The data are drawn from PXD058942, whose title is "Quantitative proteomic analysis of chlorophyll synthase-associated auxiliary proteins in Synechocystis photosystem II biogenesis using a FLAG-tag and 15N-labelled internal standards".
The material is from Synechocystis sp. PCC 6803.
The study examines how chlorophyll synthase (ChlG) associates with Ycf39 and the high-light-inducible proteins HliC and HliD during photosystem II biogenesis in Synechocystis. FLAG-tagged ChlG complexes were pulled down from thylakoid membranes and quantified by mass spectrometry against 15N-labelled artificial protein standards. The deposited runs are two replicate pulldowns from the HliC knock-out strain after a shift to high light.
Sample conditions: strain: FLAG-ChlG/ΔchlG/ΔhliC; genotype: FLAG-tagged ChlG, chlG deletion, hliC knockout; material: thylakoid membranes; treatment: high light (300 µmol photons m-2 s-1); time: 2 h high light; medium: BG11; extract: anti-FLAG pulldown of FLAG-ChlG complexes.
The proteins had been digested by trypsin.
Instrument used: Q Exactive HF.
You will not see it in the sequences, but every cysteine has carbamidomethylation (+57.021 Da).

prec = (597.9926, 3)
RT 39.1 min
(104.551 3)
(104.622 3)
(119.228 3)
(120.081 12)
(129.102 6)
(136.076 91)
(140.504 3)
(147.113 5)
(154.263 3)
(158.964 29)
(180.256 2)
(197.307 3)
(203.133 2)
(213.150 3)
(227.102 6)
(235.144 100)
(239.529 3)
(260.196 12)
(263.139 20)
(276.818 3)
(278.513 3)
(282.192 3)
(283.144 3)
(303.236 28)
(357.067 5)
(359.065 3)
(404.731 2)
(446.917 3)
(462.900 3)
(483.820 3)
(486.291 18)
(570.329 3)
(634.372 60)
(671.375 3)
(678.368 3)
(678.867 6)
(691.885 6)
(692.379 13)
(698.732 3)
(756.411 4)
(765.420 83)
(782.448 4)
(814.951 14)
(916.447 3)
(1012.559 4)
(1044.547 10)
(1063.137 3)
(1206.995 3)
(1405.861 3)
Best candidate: YVFDVRPEATKPEIK
Conf.: 0.99
Modified residues: none
Elemental formula: C83H130N20O24
Matched intensity: 72%
Bonds covered: 8 of 14
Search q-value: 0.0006
From protein: Large ribosomal subunit protein uL23 (rplW, P73318)
Position in protein: 32-46
Taxon: Synechocystis sp.
Precursor neutral mass: 1790.956 Da
Marked peaks:
235.144  a2
136.076  Imm-Y
765.420  y13++
634.372  y11++
263.139  b2
486.291  y4
814.951  y14++
120.081  Imm-F
260.196  y2
691.885  y12++
227.102  internal PE
129.102  y1-H2O
147.113  y1
1012.559  y9
756.411  y13-H2O++